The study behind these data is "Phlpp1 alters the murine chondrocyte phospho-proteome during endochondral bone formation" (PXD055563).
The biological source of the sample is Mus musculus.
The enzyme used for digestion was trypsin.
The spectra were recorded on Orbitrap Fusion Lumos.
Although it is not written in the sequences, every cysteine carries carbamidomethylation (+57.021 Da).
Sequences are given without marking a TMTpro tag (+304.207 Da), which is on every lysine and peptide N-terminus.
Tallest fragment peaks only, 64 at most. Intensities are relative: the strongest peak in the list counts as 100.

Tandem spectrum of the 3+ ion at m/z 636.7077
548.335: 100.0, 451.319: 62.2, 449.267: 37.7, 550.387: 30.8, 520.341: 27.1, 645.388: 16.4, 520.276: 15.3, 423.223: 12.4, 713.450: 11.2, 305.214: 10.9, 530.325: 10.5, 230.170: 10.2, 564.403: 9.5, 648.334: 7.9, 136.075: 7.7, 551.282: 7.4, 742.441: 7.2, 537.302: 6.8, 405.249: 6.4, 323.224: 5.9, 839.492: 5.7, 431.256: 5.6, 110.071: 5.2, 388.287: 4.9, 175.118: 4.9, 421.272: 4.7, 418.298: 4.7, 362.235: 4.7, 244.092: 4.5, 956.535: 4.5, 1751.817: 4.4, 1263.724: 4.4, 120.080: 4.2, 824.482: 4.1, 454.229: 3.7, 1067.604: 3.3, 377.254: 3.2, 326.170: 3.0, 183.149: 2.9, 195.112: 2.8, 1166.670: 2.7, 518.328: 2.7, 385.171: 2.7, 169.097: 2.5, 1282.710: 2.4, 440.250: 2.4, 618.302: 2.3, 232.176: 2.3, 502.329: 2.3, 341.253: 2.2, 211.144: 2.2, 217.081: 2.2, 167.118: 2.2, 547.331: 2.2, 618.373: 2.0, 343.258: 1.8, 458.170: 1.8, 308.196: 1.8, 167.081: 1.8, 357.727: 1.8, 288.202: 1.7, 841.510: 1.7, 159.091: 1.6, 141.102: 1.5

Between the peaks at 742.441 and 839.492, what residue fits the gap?
For a gap of 97.051, the match is proline (P), with residue mass 97.053.

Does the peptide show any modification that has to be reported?
No modification to report.

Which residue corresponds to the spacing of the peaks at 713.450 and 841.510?
The match is glutamine (Q): gap 128.060, residue mass 128.059.

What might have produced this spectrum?
1. GSVPPPLDQYVK, firm

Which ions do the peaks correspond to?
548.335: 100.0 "b3", 451.319: 62.2 "y1", 449.267: 37.7 "b2", 550.387: 30.8 "y2", 520.341: 27.1 "a3", 645.388: 16.4 "b4", 520.276: 15.3 "int(PPPLD)", 423.223: 12.4 "int(PPLD)", 713.450: 11.2 "y3", 305.214: 10.9 "cleaved tag", 530.325: 10.5 "b3-H2O", 230.170: 10.2 "unknown", 564.403: 9.5 "unknown", 648.334: 7.9 "int(PPPLDQ)", 136.075: 7.7 "Y immonium", 551.282: 7.4 "int(PPLDQ)", 742.441: 7.2 "b5", 537.302: 6.8 "unknown", 405.249: 6.4 "int(PPPL)", 323.224: 5.9 "unknown", 839.492: 5.7 "b6", 431.256: 5.6 "b2-H2O", 110.071: 5.2 "unknown", 388.287: 4.9 "unknown", 175.118: 4.9 "unknown", 421.272: 4.7 "a2", 418.298: 4.7 "unknown", 362.235: 4.7 "b1", 244.092: 4.5 "int(DQ)", 956.535: 4.5 "y5", 1751.817: 4.4 "unknown", 1263.724: 4.4 "y8", 120.080: 4.2 "unknown", 824.482: 4.1 "y4-NH3", 454.229: 3.7 "int(PLDQ)", 1067.604: 3.3 "b8", 377.254: 3.2 "unknown", 326.170: 3.0 "int(PLD)", 183.149: 2.9 "int(PL-CO)", 195.112: 2.8 "int(PP)", 1166.670: 2.7 "y7", 518.328: 2.7 "unknown", 385.171: 2.7 "unknown", 169.097: 2.5 "unknown", 1282.710: 2.4 "unknown", 440.250: 2.4 "unknown", 618.302: 2.3 "unknown", 232.176: 2.3 "unknown", 502.329: 2.3 "unknown", 341.253: 2.2 "unknown", 211.144: 2.2 "int(PL)", 217.081: 2.2 "unknown", 167.118: 2.2 "int(PP-CO)", 547.331: 2.2 "unknown", 618.373: 2.0 "unknown", 343.258: 1.8 "unknown", 458.170: 1.8 "unknown", 308.196: 1.8 "int(PPL)", 167.081: 1.8 "unknown", 357.727: 1.8 "unknown", 288.202: 1.7 "unknown", 841.510: 1.7 "y4", 159.091: 1.6 "unknown", 141.102: 1.5 "unknown"

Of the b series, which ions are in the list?
b1, b2, b3, b4, b5, b6 and b8.